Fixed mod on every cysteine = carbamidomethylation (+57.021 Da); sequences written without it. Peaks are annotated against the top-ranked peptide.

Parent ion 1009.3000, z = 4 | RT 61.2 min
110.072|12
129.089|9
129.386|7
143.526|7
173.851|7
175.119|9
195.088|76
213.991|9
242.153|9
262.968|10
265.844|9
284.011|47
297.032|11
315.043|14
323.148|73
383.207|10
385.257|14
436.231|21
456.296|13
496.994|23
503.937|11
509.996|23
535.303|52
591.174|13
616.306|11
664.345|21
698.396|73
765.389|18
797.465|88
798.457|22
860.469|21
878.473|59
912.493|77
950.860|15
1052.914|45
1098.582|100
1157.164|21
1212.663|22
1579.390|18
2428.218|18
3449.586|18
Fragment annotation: 110.07 = imm(H), 175.12 = y(1), 195.09 = b(2), 242.15 = internal QL, 323.15 = b(3), 385.26 = y(3), 436.23 = b(4), 456.30 = y(4), 535.30 = b(5), 664.35 = b(6), 698.40 = y(7), 765.39 = b(7), 797.47 = y(8), 860.47 = b(8)-H2O, 878.47 = b(8), 912.49 = y(9), 1098.58 = y(10), 1212.66 = y(23)-NH3²⁺
Call: GHQLVETLPTVGFNVEPLKAPGHVSLTLWDVGGQAPLR via the M+1 peak
How sure: moderate
Next best: GHQLVETLPTVGFN(deam)VEPLKAPGHVSLTLWDVGGQAPLR - very low
From protein: ADP-ribosylation factor-like protein 11 (ARL11, Q969Q4) | Observed mass: 4033.171 Da (M+1 peak)

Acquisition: Source organism: Homo sapiens. Digestion of the proteins employed trypsin. MS2 fragmentation method: HCD.